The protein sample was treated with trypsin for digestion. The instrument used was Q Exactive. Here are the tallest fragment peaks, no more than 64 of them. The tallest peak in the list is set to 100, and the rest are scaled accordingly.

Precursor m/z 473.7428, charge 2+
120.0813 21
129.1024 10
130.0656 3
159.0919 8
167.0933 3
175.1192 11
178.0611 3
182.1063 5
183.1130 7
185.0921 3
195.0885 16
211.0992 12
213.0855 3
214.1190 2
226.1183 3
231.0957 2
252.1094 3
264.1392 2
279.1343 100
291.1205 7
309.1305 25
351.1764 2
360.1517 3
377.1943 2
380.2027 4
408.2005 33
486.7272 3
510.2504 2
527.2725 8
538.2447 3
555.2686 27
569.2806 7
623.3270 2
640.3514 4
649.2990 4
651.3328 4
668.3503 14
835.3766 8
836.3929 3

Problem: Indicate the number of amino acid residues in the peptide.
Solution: 8 residues.

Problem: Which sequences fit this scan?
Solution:
  GHNVFIPY: strong, 95%

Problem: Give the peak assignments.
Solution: 120.0813 Imm-F; 167.0933 a2; 195.0885 b2; 214.1190 internal NV; 252.1094 internal HN; 279.1343 y2; 291.1205 b3-H2O; 309.1305 b3; 351.1764 internal HNV; 380.2027 a4; 408.2005 b4; 527.2725 a5; 538.2447 b5-NH3; 555.2686 b5; 651.3328 b6-NH3; 668.3503 b6